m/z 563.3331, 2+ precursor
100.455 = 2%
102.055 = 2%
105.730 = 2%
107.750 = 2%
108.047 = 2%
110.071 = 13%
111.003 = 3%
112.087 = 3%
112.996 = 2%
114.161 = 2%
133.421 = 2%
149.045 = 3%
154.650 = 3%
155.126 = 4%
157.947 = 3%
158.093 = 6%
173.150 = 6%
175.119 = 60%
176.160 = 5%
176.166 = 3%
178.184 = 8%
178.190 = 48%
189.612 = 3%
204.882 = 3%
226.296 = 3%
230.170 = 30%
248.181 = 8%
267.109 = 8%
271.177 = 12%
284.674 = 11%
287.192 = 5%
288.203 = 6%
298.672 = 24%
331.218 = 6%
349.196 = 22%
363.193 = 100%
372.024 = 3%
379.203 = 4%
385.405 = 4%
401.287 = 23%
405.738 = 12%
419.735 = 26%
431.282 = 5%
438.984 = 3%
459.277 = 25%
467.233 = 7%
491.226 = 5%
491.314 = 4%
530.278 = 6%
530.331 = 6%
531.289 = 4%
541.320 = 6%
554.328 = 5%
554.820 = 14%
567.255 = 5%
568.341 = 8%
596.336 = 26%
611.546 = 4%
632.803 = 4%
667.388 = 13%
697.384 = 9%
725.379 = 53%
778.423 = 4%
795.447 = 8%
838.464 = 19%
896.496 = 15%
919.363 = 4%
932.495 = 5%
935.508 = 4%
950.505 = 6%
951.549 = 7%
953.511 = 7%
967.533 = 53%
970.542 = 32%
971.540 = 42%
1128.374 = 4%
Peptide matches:
1) (+229.16)-TQHEILR [0.99]
Mods: a TMT 6/10/11-plex tag on the N-terminus; Chemical formula: C46[13C]4H85N14[15N]O14; Calculated monoisotopic mass: 1124.6505 Da; Error: +1.0 ppm; Matched intensity: 54%; Bonds covered: 6 of 6; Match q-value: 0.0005; From protein: Protein ERGIC-53 (LMAN1, P49257); Location: 395-401; Organism: Homo sapiens; Precursor neutral mass: 1124.652 Da; Residues the ladder does not order: none
What each peak is:
y1 175.119
y2 288.203
y3 401.287
y4 530.331
y5 667.388
y6 795.447
b1 331.218
b2 459.277
b3 596.336
b4 725.379
b4²⁺ 363.193
b5 838.464
b5²⁺ 419.735
b6 951.549
y1-NH3 158.093
y2-NH3 271.177
y6-NH3 778.423
a2 431.282
a3 568.341
a4 697.384
precursor-H2O²⁺ 554.328
precursor-NH3²⁺ 554.820
int(HE) 267.109
immonium E 102.055
immonium H 110.071
immonium R-NH3 112.087
whole tag 230.170

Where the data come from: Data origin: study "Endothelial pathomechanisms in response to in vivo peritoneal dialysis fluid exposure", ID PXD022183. The sample was prepared from Homo sapiens. The proteins were cleaved with trypsin. Instrument: Q Exactive; fragmentation: HCD.